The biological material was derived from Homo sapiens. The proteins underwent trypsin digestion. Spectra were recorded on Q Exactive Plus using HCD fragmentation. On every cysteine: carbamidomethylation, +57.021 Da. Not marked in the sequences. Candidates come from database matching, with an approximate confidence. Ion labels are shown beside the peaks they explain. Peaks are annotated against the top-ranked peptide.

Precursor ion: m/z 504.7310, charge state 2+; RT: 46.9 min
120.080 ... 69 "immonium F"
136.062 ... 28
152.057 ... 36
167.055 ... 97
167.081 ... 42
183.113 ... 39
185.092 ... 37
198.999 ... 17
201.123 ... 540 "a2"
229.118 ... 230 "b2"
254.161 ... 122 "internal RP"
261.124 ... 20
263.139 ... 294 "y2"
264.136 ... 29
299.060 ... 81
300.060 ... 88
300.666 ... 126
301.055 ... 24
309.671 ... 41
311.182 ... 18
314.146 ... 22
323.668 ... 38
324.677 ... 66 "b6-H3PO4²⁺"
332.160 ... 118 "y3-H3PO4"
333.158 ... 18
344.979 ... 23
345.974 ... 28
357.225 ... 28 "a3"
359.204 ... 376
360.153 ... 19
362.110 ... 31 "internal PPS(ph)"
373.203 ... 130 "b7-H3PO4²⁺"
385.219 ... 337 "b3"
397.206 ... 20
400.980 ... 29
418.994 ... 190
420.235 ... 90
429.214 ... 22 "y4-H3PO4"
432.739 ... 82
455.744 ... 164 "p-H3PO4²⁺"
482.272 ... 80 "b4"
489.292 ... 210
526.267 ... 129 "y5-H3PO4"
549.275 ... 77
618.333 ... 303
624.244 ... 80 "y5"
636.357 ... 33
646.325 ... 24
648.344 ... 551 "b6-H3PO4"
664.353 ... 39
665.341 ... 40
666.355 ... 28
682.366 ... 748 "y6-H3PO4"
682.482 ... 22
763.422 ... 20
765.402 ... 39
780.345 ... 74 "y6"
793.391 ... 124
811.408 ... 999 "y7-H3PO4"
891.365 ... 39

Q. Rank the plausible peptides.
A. VERPPS(ph)PF (prob. 0.99)

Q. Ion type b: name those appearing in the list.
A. b2, b3 and b4.

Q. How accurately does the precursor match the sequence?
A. -0.3 ppm, based on a calculated m/z of 504.7312.

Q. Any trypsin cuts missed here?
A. No, none.

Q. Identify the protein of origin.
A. E3 ubiquitin-protein ligase CBL (CBL, P22681), residues 478 to 485.